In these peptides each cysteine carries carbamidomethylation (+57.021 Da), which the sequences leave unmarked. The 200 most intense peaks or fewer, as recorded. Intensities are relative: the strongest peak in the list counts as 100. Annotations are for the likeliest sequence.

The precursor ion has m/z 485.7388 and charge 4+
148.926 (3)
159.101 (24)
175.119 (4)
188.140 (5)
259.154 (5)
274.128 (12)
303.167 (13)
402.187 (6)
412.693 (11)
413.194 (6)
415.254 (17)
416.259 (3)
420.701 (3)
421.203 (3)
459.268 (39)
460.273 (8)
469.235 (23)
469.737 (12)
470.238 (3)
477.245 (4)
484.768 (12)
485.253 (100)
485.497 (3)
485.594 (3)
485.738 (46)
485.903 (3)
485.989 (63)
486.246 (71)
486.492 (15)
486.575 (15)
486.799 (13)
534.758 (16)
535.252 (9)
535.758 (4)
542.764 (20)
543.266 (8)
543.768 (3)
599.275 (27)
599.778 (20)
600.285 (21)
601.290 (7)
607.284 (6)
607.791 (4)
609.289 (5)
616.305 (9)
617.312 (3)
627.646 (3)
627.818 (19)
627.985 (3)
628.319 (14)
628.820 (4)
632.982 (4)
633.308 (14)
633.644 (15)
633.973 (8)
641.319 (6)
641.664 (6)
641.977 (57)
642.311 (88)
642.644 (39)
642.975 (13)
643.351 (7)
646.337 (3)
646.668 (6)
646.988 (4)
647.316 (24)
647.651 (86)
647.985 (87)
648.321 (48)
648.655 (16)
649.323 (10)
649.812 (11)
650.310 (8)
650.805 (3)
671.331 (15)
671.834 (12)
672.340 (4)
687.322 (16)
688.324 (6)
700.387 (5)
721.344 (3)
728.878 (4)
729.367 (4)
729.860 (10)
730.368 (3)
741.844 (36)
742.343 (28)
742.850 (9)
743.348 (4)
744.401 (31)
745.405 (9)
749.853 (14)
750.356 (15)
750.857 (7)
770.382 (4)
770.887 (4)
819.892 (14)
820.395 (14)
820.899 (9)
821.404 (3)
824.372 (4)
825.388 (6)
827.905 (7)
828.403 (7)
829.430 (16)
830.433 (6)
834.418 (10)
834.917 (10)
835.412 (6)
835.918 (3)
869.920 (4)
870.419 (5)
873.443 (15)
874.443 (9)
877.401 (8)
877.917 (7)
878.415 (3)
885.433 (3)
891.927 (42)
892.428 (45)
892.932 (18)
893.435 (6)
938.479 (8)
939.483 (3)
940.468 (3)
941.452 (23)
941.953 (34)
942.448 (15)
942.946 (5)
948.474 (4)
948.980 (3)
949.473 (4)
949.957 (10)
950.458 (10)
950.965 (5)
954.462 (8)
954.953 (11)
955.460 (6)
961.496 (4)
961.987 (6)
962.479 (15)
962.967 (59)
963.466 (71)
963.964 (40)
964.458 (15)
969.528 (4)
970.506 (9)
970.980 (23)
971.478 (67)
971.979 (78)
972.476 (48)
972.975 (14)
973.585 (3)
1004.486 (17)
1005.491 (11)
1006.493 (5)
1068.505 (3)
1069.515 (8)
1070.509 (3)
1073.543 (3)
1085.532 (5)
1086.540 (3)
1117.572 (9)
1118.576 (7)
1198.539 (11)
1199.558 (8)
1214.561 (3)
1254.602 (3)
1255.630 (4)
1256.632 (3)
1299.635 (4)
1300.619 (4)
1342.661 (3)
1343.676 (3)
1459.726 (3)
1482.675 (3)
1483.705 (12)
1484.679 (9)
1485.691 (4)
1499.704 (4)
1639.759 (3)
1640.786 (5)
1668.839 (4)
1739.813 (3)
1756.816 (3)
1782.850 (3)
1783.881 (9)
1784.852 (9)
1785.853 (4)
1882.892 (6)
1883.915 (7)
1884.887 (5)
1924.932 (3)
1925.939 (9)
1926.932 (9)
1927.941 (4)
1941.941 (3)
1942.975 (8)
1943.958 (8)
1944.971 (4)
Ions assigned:
159.101 z1
175.119 y1
188.140 c2
274.128 z2
303.167 c3
402.187 z4
412.693 z8²⁺
413.194 z8²⁺ iso1
459.268 c4
460.273 c4 iso1
469.235 z9²⁺
469.737 z9²⁺ iso1
470.238 z9²⁺ iso2
485.738 p⁴⁺
485.989 p⁴⁺ iso1
534.758 z10²⁺
599.275 z11²⁺
599.778 z11²⁺ iso1
600.285 z11²⁺ iso2
616.305 y6
617.312 y6 iso1
647.316 p³⁺
671.331 c12²⁺
671.834 c12²⁺ iso1
672.340 c12²⁺ iso2
687.322 z7
688.324 z7+H
741.844 z14²⁺
742.343 z14²⁺ iso1
742.850 z14²⁺ iso2
743.348 z14²⁺ iso3
744.401 c7
745.405 c7 iso1
770.382 c14²⁺
770.887 c14²⁺ iso1
819.892 z15²⁺
820.395 z15²⁺ iso1
820.899 z15²⁺ iso2
821.404 z15²⁺ iso3
824.372 z8
825.388 z8+H
834.418 c16²⁺
834.917 c16²⁺ iso1
835.412 c16²⁺ iso2
835.918 c16²⁺ iso3
873.443 c8
874.443 c8 iso1
877.401 z16²⁺
891.927 c17²⁺
892.428 c17²⁺ iso1
892.932 c17²⁺ iso2
893.435 c17²⁺ iso3
1004.486 c9
1005.491 c9 iso1
1006.493 c9 iso2
1068.505 z10
1069.515 z10+H
1070.509 z10+H iso1
1117.572 c10
1118.576 c10 iso1
1482.675 z14
1782.850 c17
Assignment: VADRSPTEMLHSTPAGDR (99%)
Mods: none | Calculated mass: 1938.9218 Da | Mass error: +2.2 ppm | Protein: Transmembrane protein 41B (Tmem41b, Q8K1A5) | Residues: 6-23 | Neutral mass: 1938.926 Da

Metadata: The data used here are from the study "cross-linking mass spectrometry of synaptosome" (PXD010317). Material from Mus musculus was analysed. Sample conditions: run type: fraction series; strain: C57BL/6; material: cerebellum; extract: synaptosome fraction; treatment: DSSO cross-linking; fraction: SCX fraction 18. Digested with trypsin. Measured on LTQ Orbitrap Elite (ETD).